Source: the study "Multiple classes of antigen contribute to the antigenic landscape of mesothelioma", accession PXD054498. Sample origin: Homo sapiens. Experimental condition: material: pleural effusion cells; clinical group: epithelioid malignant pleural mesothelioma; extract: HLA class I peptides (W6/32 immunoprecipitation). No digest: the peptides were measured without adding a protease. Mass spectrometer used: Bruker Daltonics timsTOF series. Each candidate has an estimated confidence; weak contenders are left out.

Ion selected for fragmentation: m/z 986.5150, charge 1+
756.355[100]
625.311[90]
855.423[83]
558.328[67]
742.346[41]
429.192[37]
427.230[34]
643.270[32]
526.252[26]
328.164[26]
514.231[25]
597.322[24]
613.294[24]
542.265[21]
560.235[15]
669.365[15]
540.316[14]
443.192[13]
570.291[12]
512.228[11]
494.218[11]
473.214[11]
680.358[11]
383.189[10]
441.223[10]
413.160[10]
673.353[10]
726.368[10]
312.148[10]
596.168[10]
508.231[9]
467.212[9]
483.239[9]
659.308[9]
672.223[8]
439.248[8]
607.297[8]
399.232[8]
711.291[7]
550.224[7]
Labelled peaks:
312.15,DPV internal
328.16,PVM internal
383.19,ADPV internal
413.16,EADP internal
427.23,PVMV internal
429.19,b(4)
443.19,DPVM internal
508.23,b(5)-H2O
526.25,b(5)
558.33,y(5)
597.32,a(6)
607.30,b(6)-H2O
625.31,b(6)
673.35,y(6)
756.36,b(7)
855.42,b(8)
Rank 1: IEADPVMVL (0.99)
PTMs: none
Precursor error: -7.8 ppm
Cleavages seen: 6 of 8
Protein: Protein SCAI (SCAI, Q8N9R8)
Residues: 235-243